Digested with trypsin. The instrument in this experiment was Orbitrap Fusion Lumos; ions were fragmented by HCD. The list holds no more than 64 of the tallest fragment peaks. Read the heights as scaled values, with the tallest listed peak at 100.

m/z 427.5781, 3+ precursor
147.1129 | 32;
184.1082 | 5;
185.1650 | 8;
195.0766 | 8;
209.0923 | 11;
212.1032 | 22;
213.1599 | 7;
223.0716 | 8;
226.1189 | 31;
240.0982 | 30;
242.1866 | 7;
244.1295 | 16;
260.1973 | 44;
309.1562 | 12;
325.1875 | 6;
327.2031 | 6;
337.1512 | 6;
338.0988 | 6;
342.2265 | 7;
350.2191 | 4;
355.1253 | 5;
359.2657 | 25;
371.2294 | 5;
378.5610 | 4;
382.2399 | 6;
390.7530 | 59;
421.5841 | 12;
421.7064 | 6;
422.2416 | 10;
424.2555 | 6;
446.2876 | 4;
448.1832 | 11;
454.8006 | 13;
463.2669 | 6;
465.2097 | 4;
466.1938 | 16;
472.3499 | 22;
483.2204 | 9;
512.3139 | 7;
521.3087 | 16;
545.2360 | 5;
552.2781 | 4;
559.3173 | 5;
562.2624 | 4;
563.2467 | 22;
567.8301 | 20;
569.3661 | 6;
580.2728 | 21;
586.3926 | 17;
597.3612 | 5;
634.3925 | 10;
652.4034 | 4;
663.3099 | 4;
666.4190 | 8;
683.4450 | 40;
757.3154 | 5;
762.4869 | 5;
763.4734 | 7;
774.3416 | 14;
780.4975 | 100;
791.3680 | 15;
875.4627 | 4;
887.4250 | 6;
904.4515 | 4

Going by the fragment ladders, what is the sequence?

With m/z 427.5781 and charge 3+, the precursor has a neutral mass of 1279.712 Da.

y-ion ladder, read starting at the C-terminus, from H2O plus a proton (19.018):
y1 147.1129: +128.0951 = K
y2 260.1973: +113.0844 = L/I
y3 359.2657: +99.0684 = V
y4 472.3499: +113.0842 = L/I
y5 586.3926: +114.0427 = N
y6 683.4450: +97.0524 = P
y7 780.4975: +97.0525 = P
From the end of the y ladder to the whole peptide (MH+): 500.22 = an unread stretch

From these steps alone: <gap 500.22>PPNLVLK. I and L are not distinguished.

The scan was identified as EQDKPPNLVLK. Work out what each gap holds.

Gap 500.22 -> EQDK (500.223)
The whole peptide comes to 1279.714 Da, against 1279.712 measured.

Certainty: 0.99
What each peak is:
y1	147.1129
y2	260.1973
y3	359.2657
y4	472.3499
y5	586.3926
y6	683.4450
y6^2	342.2265
y7	780.4975
y7^2	390.7530
y8^2	454.8006
y9^2	512.3139
y2-18	242.1866
y5-17	569.3661
y6-17	666.4190
y7-17	763.4734
y7-17^2	382.2399
y8-17^2	446.2876
y10-17^2	567.8301
b2-18	240.0982
b3-18	355.1253
b4-18	483.2204
b5-18	580.2728
b7-18	791.3680
b8-18	904.4515
int. PN-28	184.1082
int. LV-28	185.1650
int. PN	212.1032
int. LV	213.1599
int. DK	244.1295
int. PPN	309.1562
int. PNL	325.1875
int. NLV	327.2031
int. PPNL	422.2416
int. PNLV	424.2555
int. PPNLV	521.3087
int. PPNLVL	634.3925